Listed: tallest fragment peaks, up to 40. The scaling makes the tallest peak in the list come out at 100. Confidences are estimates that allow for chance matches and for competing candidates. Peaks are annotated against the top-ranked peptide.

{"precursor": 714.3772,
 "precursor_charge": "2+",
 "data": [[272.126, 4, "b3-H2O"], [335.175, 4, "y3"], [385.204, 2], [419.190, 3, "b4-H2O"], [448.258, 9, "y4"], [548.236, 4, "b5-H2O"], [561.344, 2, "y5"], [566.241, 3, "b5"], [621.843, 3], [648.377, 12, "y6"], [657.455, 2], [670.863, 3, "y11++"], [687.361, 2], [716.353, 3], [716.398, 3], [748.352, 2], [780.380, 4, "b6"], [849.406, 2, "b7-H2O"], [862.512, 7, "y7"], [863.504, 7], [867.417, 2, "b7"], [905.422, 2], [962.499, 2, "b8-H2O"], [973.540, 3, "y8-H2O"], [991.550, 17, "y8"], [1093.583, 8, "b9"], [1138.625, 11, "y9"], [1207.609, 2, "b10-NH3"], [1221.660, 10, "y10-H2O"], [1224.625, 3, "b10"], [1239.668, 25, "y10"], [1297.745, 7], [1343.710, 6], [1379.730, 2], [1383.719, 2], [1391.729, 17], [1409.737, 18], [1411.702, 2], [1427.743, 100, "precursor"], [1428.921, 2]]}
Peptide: STTFEK(hib)SLLMGK
Match confidence: highly likely
Chemical formula: C63H106N14O21S | Theoretical neutral mass: 1426.7378 Da | Mass error: +1.5 ppm | Share of listed intensity explained: 75% | Protein: COP9 signalosome complex subunit 1 (Gps1, Q99LD4) | Position in protein: 413-424

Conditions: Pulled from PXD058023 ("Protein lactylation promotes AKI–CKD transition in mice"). The sample material stems from Mus musculus. Conditions of this sample: material: kidney. Digestion was done with trypsin. Acquisition instrument: timsTOF Pro. Where isotope peaks gave a fragment's charge, it was converted to its singly charged m/z.